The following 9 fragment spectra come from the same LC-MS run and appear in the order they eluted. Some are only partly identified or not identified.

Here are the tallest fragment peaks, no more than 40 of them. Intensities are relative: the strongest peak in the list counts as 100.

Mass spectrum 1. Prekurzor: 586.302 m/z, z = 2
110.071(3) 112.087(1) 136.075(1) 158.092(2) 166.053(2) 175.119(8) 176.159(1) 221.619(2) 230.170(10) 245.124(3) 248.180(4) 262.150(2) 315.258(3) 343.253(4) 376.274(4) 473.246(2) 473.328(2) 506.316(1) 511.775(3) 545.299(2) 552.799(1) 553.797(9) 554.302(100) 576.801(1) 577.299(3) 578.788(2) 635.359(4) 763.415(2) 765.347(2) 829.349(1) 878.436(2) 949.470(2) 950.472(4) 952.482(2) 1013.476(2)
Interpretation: [TMT6plex]-IYEQM[Oxidation]SR (prob. 0.99)
Elemental formula: C47[13C]4H83N12[15N]O16S; Source protein: Multifunctional fusion protein (nuoB, A0ABX6NNN2); Residues: 80-86
Matched peaks: 554.302 is precursor-CH4SO^2 | 230.170 is intact tag | 175.119 is y1 | 635.359 is b3 | 343.253 is b1 | 315.258 is a1 | 577.299 is precursor-H2O^2 | 245.124 is y2-NH3 | 473.246 is y4-CH4SO | 763.415 is b4 | 158.092 is y1-NH3 | 765.347 is y6-CH4SO | 262.150 is y2 | 506.316 is b2 | 112.087 is imm R-NH3 | 829.349 is y6 | 136.075 is imm Y

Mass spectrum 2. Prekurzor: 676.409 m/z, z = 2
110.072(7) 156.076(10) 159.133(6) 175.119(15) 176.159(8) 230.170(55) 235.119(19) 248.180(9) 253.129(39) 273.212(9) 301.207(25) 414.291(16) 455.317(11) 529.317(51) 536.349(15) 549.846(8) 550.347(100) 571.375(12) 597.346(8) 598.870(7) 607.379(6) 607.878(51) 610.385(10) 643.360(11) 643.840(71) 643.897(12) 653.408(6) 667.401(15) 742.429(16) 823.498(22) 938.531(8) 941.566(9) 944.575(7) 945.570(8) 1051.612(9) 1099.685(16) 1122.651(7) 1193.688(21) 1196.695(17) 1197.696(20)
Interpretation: [TMT6plex]-ALDNVK[TMT6plex]PH (prob. 0.99)
Elemental formula: C55[13C]8H104N14[15N]2O16; Source protein: Small ribosomal subunit protein uS7 (rpsG, A0A6P1ZH07); Residues: 65-72
Matched peaks: 550.347 is b6^2 | 230.170 is intact tag | 529.317 is b3 | 253.129 is y2 | 301.207 is b1 | 823.498 is y5 | 235.119 is y2-H2O | 742.429 is b5 | 414.291 is b2 | 1099.685 is b6 | 667.401 is precursor-H2O^2 | 571.375 is int(NVK[TMT6plex]) | 455.317 is int(K[TMT6plex]P) | 643.360 is b4 | 156.076 is y1 | 610.385 is y3 | 1051.612 is y7 | 273.212 is a1 | 938.531 is y6 | 110.072 is imm H | 598.870 is b7^2

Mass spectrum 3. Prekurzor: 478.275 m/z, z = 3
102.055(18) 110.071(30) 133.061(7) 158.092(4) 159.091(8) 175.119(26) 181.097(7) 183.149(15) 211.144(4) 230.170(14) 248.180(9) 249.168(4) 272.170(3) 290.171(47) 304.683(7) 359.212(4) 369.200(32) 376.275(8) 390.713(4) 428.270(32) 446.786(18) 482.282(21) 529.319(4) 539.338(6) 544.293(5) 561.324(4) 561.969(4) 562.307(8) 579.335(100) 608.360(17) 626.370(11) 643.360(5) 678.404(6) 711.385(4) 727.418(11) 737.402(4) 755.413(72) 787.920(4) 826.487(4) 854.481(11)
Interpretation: [TMT6plex]-PTPTEVPLGHR (prob. 0.99)
Elemental formula: C61[13C]4H106N17[15N]O18
Matched peaks: 579.335 is y5 | 755.413 is b5 | 290.171 is y5^2 | 369.200 is y3 | 428.270 is b2 | 110.071 is imm H | 175.119 is y1 | 482.282 is y4 | 102.055 is imm E | 608.360 is b4-H2O | 183.149 is int(PL-CO) | 230.170 is intact tag | 626.370 is b4 | 727.418 is a5 | 854.481 is b6 | 562.307 is y5-NH3 | 678.404 is y6 | 211.144 is int(PL) | 826.487 is a6 | 737.402 is b5-H2O | 158.092 is y1-NH3

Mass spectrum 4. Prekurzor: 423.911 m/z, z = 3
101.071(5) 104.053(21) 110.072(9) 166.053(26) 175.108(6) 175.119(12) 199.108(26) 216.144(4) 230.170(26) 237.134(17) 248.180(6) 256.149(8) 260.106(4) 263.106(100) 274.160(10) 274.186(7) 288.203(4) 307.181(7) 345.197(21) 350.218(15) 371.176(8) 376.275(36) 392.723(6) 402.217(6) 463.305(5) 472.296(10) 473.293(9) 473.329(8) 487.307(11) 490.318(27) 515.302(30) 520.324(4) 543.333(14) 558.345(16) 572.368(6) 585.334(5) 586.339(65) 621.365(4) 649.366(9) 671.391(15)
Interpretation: VHILGEMNK[TMT6plex] (prob. 0.99)
Elemental formula: C53[13C]4H97N14[15N]O15S; Source protein: Polyribonucleotide nucleotidyltransferase (pnp, A0ABX6NLN8); Residues: 537-545
Matched peaks: 376.275 is y1 | 490.318 is y2 | 230.170 is intact tag | 104.053 is imm M | 237.134 is b2 | 350.218 is b3 | 110.072 is imm H | 473.293 is y2-NH3 | 649.366 is b6 | 463.305 is b4 | 520.324 is b5

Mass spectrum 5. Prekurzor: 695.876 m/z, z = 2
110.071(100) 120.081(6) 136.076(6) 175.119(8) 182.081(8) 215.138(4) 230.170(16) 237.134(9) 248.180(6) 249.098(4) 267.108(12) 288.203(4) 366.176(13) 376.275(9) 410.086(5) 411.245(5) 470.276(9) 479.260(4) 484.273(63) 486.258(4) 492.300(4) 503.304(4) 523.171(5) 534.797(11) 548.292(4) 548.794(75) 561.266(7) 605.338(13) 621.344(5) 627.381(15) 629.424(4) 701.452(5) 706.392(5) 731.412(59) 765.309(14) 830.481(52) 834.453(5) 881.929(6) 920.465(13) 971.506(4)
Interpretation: [TMT6plex]-ATTLDVHELY (prob. 0.95)
Elemental formula: C60[13C]4H100N13[15N]O20; Source protein: CBS domain-containing protein (DQK91_10005, A0A6P1ZHV5); Residues: 61-70
Matched peaks: 110.071 is imm H | 548.794 is b8^2 | 484.273 is b7^2 | 731.412 is b5 | 830.481 is b6 | 230.170 is intact tag | 366.176 is int(VHE) | 605.338 is b9^2 | 267.108 is int(HE) | 237.134 is int(VH) | 182.081 is y1 | 561.266 is y4 | 136.076 is imm Y | 479.260 is int(VHEL) | 215.138 is int(TL) | 249.098 is int(HE-H2O) | 503.304 is b3

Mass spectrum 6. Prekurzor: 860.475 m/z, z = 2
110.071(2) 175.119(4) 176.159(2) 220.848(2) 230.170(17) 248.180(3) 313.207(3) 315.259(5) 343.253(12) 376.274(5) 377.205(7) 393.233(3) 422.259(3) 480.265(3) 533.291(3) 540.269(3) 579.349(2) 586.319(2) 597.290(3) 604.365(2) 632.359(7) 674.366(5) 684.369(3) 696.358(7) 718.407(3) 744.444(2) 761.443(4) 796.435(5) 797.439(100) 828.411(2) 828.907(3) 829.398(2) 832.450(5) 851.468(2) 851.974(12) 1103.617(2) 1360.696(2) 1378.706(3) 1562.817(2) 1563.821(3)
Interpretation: [TMT6plex]-YSHGEIIAAVFQR (prob. 0.70)
Matched peaks: 230.170 is intact tag | 674.366 is y6-NH3 | 175.119 is y1 | 393.233 is b1 | 480.265 is b2 | 586.319 is b9^2 | 110.071 is imm H | 1103.617 is y10 | 851.468 is precursor-H2O^2

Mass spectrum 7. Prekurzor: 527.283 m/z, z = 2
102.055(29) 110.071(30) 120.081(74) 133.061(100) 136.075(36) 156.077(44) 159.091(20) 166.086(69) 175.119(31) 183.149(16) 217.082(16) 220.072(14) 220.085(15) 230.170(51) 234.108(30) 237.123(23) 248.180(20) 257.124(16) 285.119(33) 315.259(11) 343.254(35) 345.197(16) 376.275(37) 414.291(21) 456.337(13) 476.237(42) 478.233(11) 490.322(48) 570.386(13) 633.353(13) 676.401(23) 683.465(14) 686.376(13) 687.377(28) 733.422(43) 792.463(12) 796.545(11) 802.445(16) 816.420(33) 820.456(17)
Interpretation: [TMT6plex]-LFWGSTN (prob. 0.99)
Elemental formula: C47[13C]4H73N10[15N]O13; Source protein: Flagellar M-ring protein (fliF, A0A6P1ZE88); Residues: 14-20
Matched peaks: 133.061 is y1 | 120.081 is imm F | 230.170 is intact tag | 490.322 is b2 | 733.422 is b4 | 343.254 is b1 | 234.108 is y2 | 676.401 is b3 | 159.091 is imm W | 820.456 is b5 | 217.082 is y2-NH3 | 802.445 is b5-H2O | 792.463 is a5 | 315.259 is a1

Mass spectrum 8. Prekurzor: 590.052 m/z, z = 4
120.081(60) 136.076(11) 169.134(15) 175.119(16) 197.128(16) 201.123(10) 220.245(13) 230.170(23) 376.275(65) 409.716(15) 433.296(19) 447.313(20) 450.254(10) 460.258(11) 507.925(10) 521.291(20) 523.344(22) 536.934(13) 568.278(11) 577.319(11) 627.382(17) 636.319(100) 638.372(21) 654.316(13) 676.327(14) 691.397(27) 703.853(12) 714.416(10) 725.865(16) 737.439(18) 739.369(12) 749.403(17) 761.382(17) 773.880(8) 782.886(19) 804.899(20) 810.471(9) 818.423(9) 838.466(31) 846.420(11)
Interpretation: [TMT6plex]-YGADLSAVAQAVTESPELLR with a calcium ion in place of two protons (+37.947 Da); the site is not settled (prob. 0.90)
Source protein: ATP synthase subunit delta (atpH, A0ABX6NIG0); Residues: 29-48
Matched peaks: 636.319 is b4 | 230.170 is intact tag | 521.291 is b3 | 804.899 is y15^2 | 761.382 is y14^2 | 749.403 is b5 | 627.382 is y5 | 725.865 is y13^2 | 175.119 is y1 | 676.327 is y12^2 | 136.076 is imm Y | 450.254 is b2 | 714.416 is y6 | 818.423 is b6-H2O

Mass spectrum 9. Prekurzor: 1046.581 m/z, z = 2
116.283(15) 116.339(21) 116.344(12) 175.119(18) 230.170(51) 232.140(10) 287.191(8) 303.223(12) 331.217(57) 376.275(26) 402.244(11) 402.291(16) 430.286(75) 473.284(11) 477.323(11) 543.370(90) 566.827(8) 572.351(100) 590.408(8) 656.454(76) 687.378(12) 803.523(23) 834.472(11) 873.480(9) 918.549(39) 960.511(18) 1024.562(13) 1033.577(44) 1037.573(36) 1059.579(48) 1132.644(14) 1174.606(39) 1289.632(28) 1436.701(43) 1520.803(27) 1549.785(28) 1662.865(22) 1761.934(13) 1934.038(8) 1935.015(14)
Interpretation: [TMT6plex]-TVLLFDDVSSVDVAGLGR (prob. 0.99)
Elemental formula: C90[13C]4H155N22[15N]O30; Source protein: Diaminopimelate epimerase (dapF, A0A6P1ZCQ3); Residues: 147-164
Matched peaks: 572.351 is y6 | 543.370 is b3 | 656.454 is b4 | 430.286 is b2 | 331.217 is b1 | 230.170 is intact tag | 1059.579 is y11 | 1033.577 is b7 | 1436.701 is y14 | 1174.606 is y12 | 918.549 is b6 | 1037.573 is precursor-H2O^2 | 1549.785 is y15 | 1289.632 is y13 | 1520.803 is b12 | 803.523 is b5 | 1662.865 is y16 | 960.511 is y10 | 175.119 is y1 | 402.291 is a2 | 1132.644 is b8 | 1761.934 is y17 | 303.223 is a1 | 687.378 is y7 | 402.244 is y4 | 473.284 is y5 | 232.140 is y2 | 873.480 is y9

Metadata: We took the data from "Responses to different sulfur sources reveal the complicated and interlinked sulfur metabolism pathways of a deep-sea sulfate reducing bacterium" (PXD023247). Sample from Oceanidesulfovibrio marinus. Sample details: run type: fraction series; strain: CS1; material: cells. Proteins were cut into peptides with trypsin. Mass spectrometer Q Exactive Plus, fragmentation HCD.